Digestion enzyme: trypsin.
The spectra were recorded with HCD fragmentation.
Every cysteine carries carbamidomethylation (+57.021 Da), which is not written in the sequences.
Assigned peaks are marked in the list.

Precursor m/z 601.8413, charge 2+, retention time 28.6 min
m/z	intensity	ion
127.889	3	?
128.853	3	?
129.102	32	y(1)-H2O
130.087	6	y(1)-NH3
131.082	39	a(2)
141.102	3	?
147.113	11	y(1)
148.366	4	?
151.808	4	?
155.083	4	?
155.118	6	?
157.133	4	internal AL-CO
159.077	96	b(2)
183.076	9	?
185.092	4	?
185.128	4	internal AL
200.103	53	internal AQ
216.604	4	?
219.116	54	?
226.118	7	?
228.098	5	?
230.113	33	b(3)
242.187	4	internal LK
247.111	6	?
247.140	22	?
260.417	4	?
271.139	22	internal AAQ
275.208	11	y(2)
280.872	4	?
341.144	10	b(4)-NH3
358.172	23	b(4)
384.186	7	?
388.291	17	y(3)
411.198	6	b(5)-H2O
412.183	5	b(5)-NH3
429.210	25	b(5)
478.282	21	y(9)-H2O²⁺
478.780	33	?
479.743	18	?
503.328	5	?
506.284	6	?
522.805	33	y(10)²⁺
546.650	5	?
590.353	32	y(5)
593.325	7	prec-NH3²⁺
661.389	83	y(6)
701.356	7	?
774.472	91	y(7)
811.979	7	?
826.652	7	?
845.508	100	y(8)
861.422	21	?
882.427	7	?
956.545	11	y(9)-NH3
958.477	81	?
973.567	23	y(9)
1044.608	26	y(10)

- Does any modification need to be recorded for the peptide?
  No reportable modification.

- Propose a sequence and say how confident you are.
  SAAQALASDLKK 99%